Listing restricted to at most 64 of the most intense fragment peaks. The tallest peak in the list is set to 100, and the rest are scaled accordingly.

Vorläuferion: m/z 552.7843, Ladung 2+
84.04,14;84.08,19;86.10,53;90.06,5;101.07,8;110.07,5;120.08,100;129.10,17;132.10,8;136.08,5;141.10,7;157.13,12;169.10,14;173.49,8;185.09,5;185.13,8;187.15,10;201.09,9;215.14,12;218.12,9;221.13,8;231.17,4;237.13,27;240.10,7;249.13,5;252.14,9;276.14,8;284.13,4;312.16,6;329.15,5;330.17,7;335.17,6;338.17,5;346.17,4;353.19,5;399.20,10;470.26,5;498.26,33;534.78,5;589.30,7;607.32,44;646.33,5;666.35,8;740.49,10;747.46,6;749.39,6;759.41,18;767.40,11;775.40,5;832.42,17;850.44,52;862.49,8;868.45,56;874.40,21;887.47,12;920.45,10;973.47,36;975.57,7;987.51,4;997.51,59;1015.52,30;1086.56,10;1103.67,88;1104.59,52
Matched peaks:
90.06  y1 +A
237.13  y2 +F
338.17  y3 +T
607.32  y6 +PAT
775.40  y8 +PA
215.14  b2 +LT
330.17  b3 +D
498.26  b5 +PA
666.35  b7 +PA
767.40  b8 +T
868.45  b9 +T
1015.52  b10 +F
589.30  y6-H2O
973.47  y10-H2O
312.16  b3-H2O
749.39  b8-H2O
850.44  b9-H2O
997.51  b10-H2O
187.15  a2
470.26  a5
141.10  internal PA-CO
169.10  internal PA
221.13  internal TF-CO
249.13  internal TF
284.13  internal DPA
86.10  imm L/I
120.08  imm F
Match: LTDPAPATTFA
Confidence: high, 99%
Modified residues: none
Elemental formula: C50H77N11O17
Monoisotopic mass: 1103.5499 Da
Share of listed intensity explained: 57%
Bonds covered: 7 of 10
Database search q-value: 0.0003
Protein: ATP synthase F(1) complex subunit beta, mitochondrial (ATP5F1B, P06576)
Protein positions: 367-377
Order taken from the database: L1-T2, P4-A5, P6-A7

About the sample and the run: The sample was taken from Homo sapiens. Experimental condition: run type: fraction series; strain: SK-N-MC expressing HLA-A*02:01; material: cells; health: Ewing sarcoma; treatment: untreated; extract: HLA class I peptides (bb7.2 immunoprecipitation); fraction: 7. Enzyme field: none; sample not digested. Instrument: Orbitrap Fusion.